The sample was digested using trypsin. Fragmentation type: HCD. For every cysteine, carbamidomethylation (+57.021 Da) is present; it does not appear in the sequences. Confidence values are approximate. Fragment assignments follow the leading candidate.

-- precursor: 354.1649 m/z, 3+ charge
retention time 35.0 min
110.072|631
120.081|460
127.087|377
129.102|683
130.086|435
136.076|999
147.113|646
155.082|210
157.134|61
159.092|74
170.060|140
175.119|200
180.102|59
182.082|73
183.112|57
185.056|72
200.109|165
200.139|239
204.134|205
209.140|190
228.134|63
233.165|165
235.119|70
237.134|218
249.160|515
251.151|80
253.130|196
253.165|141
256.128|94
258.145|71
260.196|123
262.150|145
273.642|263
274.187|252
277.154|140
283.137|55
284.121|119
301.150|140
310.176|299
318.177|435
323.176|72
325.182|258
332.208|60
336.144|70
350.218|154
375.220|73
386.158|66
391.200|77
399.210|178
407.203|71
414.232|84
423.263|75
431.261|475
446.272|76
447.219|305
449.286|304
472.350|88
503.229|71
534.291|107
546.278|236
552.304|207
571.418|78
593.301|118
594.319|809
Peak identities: 110.072 -> immonium H; 120.081 -> immonium F; 273.642 -> y4²⁺; 546.278 -> y4; 175.119 -> y1; 399.210 -> y3; 200.109 -> y3²⁺; 262.150 -> y2; 323.176 -> y5²⁺; 407.203 -> y7-H2O²⁺
Putative IDs:
1. DNEGVFHSR: 0.99
Mods: none | Theoretical neutral mass: 1059.4734 Da | Bond coverage: 5 of 8